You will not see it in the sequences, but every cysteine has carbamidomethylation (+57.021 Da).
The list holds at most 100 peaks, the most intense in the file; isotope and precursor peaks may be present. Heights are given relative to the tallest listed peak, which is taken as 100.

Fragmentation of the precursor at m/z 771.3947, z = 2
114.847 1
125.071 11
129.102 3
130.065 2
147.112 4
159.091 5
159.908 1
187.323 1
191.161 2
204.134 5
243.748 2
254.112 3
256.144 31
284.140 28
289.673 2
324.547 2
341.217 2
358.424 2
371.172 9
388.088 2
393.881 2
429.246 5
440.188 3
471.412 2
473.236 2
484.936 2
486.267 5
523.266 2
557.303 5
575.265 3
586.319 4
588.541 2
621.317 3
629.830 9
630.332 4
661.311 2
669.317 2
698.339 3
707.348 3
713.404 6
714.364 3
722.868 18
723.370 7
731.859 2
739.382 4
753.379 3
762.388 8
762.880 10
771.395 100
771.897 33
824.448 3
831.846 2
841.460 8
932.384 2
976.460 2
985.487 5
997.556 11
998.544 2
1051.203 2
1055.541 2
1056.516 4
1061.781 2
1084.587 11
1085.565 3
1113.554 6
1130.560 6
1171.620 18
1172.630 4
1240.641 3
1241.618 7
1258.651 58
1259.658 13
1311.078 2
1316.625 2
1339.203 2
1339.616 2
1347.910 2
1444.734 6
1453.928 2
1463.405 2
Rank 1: PWSSSGVQRAGPQGK
Confidence: confident
Modifications: none; Elemental formula: C66H104N22O21; Explained intensity: 81%; Bond coverage: 12 of 14; Residues whose order the peaks leave open: G6-V7, P12-Q13
Annotation:
- y1-H2O, 129.102
- y1, 147.112
- imm(W), 159.091
- y2, 204.134
- a2, 256.144
- b2, 284.140
- b3, 371.172
- y4, 429.246
- b4-H2O, 440.188
- y5, 486.267
- y6, 557.303
- y12^2, 586.319
- y13-NH3^2, 621.317
- y13^2, 629.830
- y13^2 iso1, 630.332
- b13-NH3^2, 661.311
- b14^2, 698.339
- y7, 713.404
- y14^2, 722.868
- y14^2 iso1, 723.370
- parent-H2O^2, 762.388
- parent-NH3^2, 762.880
- parent^2, 771.395
- parent^2 iso1, 771.897
- y8, 841.460
- b9, 985.487
- y10, 997.556
- b10, 1056.516
- y11, 1084.587
- b11, 1113.554
- y12, 1171.620
- y12 iso1, 1172.630
- y13-H2O, 1240.641
- y13-NH3, 1241.618
- y13, 1258.651
- y13 iso1, 1259.658
- y14, 1444.734

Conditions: Sample details: run type: standard. MS/MS fragmentation: HCD. These are synthetic peptides, not a digest.